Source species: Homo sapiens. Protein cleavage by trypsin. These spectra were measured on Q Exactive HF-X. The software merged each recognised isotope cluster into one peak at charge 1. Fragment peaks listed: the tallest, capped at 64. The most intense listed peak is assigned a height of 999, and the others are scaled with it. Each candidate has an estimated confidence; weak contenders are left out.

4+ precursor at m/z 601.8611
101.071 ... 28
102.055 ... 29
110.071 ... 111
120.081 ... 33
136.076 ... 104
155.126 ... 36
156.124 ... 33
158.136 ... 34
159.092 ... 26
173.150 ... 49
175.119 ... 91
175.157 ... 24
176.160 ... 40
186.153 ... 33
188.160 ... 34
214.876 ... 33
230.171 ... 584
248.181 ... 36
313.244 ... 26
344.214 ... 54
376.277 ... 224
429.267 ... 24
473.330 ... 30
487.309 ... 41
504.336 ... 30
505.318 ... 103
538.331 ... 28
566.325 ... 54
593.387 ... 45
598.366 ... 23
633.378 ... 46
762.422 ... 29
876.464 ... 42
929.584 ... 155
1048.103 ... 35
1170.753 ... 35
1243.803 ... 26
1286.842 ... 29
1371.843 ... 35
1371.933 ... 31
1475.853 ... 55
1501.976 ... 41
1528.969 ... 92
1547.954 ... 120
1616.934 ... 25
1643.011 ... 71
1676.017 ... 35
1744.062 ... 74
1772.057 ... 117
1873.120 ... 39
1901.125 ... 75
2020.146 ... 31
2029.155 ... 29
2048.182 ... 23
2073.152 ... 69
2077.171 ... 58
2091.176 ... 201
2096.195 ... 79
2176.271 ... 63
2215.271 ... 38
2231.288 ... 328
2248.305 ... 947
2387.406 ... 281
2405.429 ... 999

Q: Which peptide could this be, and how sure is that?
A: [+229.1629]-NIK[+229.1629]DK[+229.1629]LENEQEK[+229.1629]
Estimated probability: 0.99

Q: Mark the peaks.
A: {"101.07": "immonium Q", "102.06": "immonium E", "230.17": "intact tag", "344.21": "b1", "376.28": "y1", "487.31": "y2-H2O", "505.32": "y2", "633.38": "y3", "762.42": "y4", "876.46": "y5", "929.58": "b4", "1286.84": "b5", "1475.85": "y8", "1528.97": "b7", "1643.01": "b8", "1744.06": "a9", "1772.06": "b9", "2029.16": "b11"}

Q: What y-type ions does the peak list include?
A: y1, y2, y3, y4, y5 and y8.

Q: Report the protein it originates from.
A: PHD finger protein 14 (PHF14, O94880), residues 642 to 653.

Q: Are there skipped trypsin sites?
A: Total missed: 2 (after K3 and K5).

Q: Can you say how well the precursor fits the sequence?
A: Referenced to the computed m/z of 601.8609, the error is +0.3 ppm.